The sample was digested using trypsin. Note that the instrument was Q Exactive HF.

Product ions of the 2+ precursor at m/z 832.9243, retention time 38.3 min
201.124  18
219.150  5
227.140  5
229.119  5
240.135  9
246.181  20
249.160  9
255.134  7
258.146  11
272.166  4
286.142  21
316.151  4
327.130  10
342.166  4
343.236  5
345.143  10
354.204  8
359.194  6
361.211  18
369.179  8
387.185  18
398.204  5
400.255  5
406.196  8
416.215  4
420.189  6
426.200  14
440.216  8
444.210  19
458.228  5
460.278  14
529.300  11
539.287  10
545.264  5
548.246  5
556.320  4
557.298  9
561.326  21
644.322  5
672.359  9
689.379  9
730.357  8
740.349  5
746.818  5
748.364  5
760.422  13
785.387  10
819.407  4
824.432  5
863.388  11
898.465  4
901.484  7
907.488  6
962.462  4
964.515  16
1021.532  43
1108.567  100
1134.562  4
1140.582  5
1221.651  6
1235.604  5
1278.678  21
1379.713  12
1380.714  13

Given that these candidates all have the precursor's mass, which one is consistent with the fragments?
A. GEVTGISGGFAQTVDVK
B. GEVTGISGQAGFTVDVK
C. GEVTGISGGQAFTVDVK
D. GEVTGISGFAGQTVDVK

Selected: A, GEVTGISGGFAQTVDVK.

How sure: probable, 90%
Peak annotations: 1108.567: y11, 1021.532: y10, 561.326: y5, 1278.678: y13, 286.142: b3, 246.181: y2, 444.210: b5, 361.211: y3, 387.185: b4, 201.124: internal VT, 964.515: y9, 426.200: b5-H2O, 460.278: y4, 1380.714: y14 iso1, 760.422: y7, 1379.713: y14, 529.300: a6, 258.146: a3, 539.287: b6-H2O, 689.379: y6, 672.359: y6-NH3, 557.298: b6, 369.179: b4-H2O, 1221.651: y12, 907.488: y8, 359.194: a4, 740.349: b9-H2O, 644.322: b7, 229.119: internal EV, 316.151: internal TVD, 416.215: a5